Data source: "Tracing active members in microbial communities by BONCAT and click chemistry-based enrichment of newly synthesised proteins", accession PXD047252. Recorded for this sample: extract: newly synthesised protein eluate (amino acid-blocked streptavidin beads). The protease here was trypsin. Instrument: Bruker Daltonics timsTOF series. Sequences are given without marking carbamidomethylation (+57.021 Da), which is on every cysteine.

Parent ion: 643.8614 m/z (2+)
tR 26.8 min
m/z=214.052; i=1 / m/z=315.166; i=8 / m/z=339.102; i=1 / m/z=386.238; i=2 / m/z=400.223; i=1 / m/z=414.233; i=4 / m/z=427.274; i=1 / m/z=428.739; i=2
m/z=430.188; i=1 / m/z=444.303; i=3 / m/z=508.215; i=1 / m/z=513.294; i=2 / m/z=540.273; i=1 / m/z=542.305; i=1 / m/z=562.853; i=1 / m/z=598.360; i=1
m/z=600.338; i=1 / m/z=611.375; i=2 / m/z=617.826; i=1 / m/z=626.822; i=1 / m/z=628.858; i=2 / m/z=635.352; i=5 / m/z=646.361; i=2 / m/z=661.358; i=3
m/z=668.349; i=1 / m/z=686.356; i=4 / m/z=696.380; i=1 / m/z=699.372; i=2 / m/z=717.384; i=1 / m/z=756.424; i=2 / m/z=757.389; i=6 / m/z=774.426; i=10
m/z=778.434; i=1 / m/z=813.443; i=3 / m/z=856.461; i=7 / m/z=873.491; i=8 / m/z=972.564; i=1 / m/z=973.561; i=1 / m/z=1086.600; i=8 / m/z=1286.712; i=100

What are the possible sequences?
SLNVVAGSDLRR
Match probability: 99%

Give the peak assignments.
m/z 444.303: y(3)
m/z 646.361: y(5)
m/z 774.426: y(7)
m/z 873.491: y(8)
m/z 972.564: y(9)
m/z 1086.600: y(10)
m/z 600.338: y(11)++
m/z 315.166: b(3)
m/z 414.233: b(4)
m/z 513.294: b(5)
m/z 427.274: y(3)-NH3
m/z 542.305: y(4)-NH3
m/z 686.356: y(6)-NH3
m/z 757.389: y(7)-NH3
m/z 856.461: y(8)-NH3
m/z 428.739: y(8)-NH3++
m/z 386.238: a(4)
m/z 635.352: precursor-NH3++
m/z 1286.712: precursor
m/z 973.561: y(9) 13C

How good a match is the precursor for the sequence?
The theoretical m/z is 643.8624, which gives an error of -1.6 ppm.

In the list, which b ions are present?
b3, b4 and b5.

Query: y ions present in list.
y3, y5, y7, y8, y9, y10 and y11.

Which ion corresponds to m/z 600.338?
m/z 600.338, ion y(11)++, the last 11 residues (LNVVAGSDLRR), charge 2+.